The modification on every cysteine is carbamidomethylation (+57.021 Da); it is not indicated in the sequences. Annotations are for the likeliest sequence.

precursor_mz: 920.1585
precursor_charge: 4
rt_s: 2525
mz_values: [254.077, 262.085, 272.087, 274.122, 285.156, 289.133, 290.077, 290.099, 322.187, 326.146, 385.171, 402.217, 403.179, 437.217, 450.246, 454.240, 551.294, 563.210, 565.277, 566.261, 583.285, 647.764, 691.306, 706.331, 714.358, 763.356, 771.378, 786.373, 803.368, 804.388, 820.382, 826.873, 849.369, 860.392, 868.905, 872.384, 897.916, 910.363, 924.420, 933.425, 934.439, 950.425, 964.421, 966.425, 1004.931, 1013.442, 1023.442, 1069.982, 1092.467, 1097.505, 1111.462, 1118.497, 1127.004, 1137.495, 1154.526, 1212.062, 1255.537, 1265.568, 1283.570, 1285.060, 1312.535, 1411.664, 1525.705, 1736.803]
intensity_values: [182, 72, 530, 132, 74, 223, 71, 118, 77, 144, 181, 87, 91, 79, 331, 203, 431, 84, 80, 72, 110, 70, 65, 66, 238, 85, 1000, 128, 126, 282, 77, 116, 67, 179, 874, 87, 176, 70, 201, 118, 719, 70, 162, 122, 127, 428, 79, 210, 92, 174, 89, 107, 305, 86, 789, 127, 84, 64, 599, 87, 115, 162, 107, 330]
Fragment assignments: 322.187: y2 +FR | 450.246: y4 +GA | 551.294: y5 +T | 714.358: y6 +Y | 771.378: y7 +G | 934.439: y8 +Y | 1097.505: y9 +Y | 1154.526: y10 +G | 1283.570: y11 +E | 1411.664: y12 +K | 706.331: y12++ | 1525.705: y13 +N | 763.356: y13++ | 820.382: y14++ +N | 1736.803: y15 +P | 868.905: y15++ | 933.425: y16++ +E | 1013.442: y17++ +C | 1069.982: y18++ +L | 1127.004: y19++ +N | 1212.062: y21++ +GL | 290.099: b3 +DSS | 403.179: b4 +L | 563.210: b5 +C | 691.306: b6 +K | 804.388: b7 +L | 964.421: b8 +C | 1111.462: b9 +M(+15.99) | 1312.535: b12 +GSG | 826.873: b15++ +LNL | 1137.495: y10-NH3 | 1265.568: y11-H2O | 860.392: y15-NH3++ | 924.420: y16-H2O++ | 1004.931: y17-NH3++ | 1118.497: y19-NH3++ | 272.087: b3-H2O | 385.171: b4-H2O | 647.764: b12-H2O++ | 274.122: internal-LC | 285.156: internal-GLN | 289.133: internal-CK | 326.146: internal-PNN | 402.217: internal-LCK | 454.240: internal-PNNK | 583.285: internal-PNNKE
Potential peptides:
1. DSSLCKLCM(+15.99)GSGLNLCEPNNKEGYYGYTGAFR, 99%
PTMs: oxidation on M9; Molecular formula: C155H237N43O53S4; Precursor error: -0.2 ppm; Backbone bonds with an ion: 26 of 31; Taxon: Homo sapiens; Precursor neutral mass: 3676.605 Da

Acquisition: The biological source of the sample is Homo sapiens. Sample details: strain: primary adipose-derived stem cells; medium: StemPro E8 serum- and albumin-free medium; time: 24 h preconditioning; method: nanoUPLC C18 reversed phase, Q Exactive Plus, positive mode, label-free. The protein sample was treated with trypsin for digestion. Fragment ions were generated by HCD.